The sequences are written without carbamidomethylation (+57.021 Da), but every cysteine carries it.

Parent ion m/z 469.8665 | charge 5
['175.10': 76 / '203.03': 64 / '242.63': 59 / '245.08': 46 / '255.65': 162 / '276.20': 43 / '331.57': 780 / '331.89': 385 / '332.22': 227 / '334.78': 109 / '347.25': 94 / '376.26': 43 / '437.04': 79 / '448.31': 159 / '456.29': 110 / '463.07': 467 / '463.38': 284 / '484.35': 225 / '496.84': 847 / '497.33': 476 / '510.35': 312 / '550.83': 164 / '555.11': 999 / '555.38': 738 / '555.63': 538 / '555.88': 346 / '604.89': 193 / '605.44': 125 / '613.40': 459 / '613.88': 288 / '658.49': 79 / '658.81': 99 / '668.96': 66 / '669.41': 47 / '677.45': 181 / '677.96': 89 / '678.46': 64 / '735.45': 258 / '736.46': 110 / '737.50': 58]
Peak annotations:
| m/z | ion |
|---|---|
| 175.10 | y1 |
| 255.65 | y4^2+ |
| 276.20 | y2 |
| 376.26 | y6^2+ |
| 448.31 | y8^2+ |
| 484.35 | b13^3+ |
| 496.84 | y9^2+ |
| 510.35 | y4 |
| 613.40 | b11^2+ |
| 658.49 | y18^3+ |
| 677.45 | b12^2+ |
Assignment: KDEVERGQVLAKPGSIKPHTR (90%)
Modified residues: none | Cleavages seen: 8 of 20 | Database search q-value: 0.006 | Protein: Elongation factor Tu (tuf, A0A1E7YQP0) | Residues: 286-306 | Observed mass: 2344.296 Da

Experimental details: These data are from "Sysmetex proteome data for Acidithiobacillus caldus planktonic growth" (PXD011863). The sample analysed here came from Acidithiobacillus caldus. Part of a biomining project studying planktonic and mineral-attached (biofilm) cells of acidophilic bacteria during chalcopyrite bioleaching, alone or in combinations and inoculation orders. This dataset holds proteomes of planktonic Acidithiobacillus caldus cells. The sample: material: planktonic cells. The digesting enzyme was trypsin. Which instrument? LTQ Orbitrap Elite. MS2 resolution: low (0.5 m/z tolerance).